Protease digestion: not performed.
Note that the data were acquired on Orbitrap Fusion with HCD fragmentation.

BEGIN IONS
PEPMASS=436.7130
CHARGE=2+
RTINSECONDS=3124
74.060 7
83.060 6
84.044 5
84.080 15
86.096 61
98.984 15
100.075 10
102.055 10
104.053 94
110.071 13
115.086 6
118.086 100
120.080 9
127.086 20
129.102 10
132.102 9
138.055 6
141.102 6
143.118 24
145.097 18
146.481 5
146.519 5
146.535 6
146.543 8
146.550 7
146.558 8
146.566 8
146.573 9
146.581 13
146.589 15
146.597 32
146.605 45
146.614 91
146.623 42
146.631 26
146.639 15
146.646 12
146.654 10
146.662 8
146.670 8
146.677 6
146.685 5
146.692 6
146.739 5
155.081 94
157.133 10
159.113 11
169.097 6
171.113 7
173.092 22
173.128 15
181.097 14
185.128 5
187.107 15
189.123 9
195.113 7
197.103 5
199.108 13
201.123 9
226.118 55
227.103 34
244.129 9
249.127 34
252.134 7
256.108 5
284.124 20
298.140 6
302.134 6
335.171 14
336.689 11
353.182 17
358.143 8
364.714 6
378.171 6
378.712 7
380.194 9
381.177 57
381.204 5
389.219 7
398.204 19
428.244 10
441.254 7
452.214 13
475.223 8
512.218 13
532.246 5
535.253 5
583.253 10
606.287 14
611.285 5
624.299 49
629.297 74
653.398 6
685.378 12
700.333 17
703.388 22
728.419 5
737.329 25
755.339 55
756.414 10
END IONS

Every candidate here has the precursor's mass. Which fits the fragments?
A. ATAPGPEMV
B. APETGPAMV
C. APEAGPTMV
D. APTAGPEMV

A, peptide ATAPGPEMV.

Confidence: 99%
Peaks accounted for:
- Imm-T, 74.060
- Imm-E-H2O, 84.044
- y1-H2O, 100.075
- Imm-E, 102.055
- Imm-M, 104.053
- y1, 118.086
- a2, 145.097
- b2-H2O, 155.081
- b2, 173.092
- b3-H2O, 226.118
- b3, 244.129
- y2, 249.127
- internal PGP, 252.134
- internal GPE, 284.124
- internal PEM, 358.143
- y3, 378.171
- b5-H2O, 380.194
- internal PGPE, 381.177
- b5, 398.204
- y4, 475.223
- internal PGPEM, 512.218
- y5, 532.246
- b7-H2O, 606.287
- y6-H2O, 611.285
- b7, 624.299
- y6, 629.297
- y7, 700.333
- b8-H2O, 737.329
- b8, 755.339